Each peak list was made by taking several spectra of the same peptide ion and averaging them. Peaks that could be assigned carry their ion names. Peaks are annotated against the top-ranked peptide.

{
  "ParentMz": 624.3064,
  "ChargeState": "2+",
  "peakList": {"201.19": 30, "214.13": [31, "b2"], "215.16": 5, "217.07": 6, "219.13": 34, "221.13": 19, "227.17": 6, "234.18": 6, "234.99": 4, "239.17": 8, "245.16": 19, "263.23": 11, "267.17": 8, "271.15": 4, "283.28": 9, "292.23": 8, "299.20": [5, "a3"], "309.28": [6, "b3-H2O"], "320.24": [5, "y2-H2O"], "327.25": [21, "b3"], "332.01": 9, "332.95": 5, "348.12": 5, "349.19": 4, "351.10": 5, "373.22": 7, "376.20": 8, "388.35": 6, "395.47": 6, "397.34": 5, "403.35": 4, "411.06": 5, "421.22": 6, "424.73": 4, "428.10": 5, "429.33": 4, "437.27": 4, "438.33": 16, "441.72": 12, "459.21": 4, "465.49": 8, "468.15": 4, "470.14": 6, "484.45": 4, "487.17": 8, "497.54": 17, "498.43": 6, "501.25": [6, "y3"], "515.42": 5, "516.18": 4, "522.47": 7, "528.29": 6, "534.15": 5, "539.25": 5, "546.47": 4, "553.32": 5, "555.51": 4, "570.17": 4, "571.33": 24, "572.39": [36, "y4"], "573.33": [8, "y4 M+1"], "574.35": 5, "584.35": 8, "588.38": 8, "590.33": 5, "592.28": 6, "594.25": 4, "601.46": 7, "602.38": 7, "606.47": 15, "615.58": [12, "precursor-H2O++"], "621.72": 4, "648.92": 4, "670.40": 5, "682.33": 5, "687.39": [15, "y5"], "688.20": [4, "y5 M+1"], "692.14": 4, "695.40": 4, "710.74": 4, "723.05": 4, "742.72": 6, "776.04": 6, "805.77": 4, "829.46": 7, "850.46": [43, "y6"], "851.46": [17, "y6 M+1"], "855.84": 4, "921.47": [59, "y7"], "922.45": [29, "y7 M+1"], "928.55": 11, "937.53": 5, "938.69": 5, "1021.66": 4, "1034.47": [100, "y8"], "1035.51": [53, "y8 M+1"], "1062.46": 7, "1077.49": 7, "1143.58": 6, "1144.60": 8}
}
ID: NVLAYDAYYR
ID confidence: almost certain
Mods: none; Theoretical neutral mass: 1246.5982 Da; Explained intensity: 42%; Bonds covered: 6 of 9; From protein: Soluble lytic murein transglycosylase (slt, P0AGC3); Position in protein: 617-626; Residues whose order the peaks leave open: N1-V2, Y8-R10

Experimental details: The origin of the sample is Escherichia coli. Which fragmentation method? HCD. Fragment masses are of low resolution, good to about 0.5 m/z.